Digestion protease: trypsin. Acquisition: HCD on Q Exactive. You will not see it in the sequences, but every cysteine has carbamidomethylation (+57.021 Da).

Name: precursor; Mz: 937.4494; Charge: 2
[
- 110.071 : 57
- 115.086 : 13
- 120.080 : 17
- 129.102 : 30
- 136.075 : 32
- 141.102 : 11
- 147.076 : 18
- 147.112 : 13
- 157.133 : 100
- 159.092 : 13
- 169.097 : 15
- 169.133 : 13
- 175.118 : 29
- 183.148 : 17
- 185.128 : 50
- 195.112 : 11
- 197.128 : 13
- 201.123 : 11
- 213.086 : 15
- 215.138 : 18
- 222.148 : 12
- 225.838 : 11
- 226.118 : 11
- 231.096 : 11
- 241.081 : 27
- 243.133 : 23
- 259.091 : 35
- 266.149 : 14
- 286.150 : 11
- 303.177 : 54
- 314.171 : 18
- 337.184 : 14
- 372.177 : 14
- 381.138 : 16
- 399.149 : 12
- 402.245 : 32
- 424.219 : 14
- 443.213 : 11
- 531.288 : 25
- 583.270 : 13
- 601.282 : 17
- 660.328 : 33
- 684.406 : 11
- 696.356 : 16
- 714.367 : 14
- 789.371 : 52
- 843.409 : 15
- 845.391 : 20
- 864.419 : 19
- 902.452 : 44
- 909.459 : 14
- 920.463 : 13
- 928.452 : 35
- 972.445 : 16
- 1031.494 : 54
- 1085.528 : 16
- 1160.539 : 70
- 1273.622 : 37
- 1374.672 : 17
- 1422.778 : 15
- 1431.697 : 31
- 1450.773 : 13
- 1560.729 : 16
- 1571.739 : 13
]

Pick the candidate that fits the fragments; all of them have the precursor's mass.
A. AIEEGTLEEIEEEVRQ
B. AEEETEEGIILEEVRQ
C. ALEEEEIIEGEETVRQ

(A)
Counting the matched b and y ions gives 24 for A, 7 for B and 11 for C.

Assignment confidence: near certain, 99%
Annotated peaks:
147.076 → y1
303.177 → y2
402.245 → y3
531.288 → y4
660.328 → y5
789.371 → y6
902.452 → y7
1031.494 → y8
1160.539 → y9
1273.622 → y10
1374.672 → y11
1431.697 → y12
1560.729 → y13
845.391 → y14(2+)
185.128 → b2
314.171 → b3
443.213 → b4
601.282 → b6
714.367 → b7
843.409 → b8
972.445 → b9
1085.528 → b10
1571.739 → b14
864.419 → b15(2+)
286.150 → y2-17
583.270 → b6-18
696.356 → b7-18
157.133 → a2
928.452 → prec-18(2+)
197.128 → internal-TL-18
215.138 → internal-TL
231.096 → internal-EE-28
241.081 → internal-EE-18
243.133 → internal-IE
259.091 → internal-EE
372.177 → internal-IEE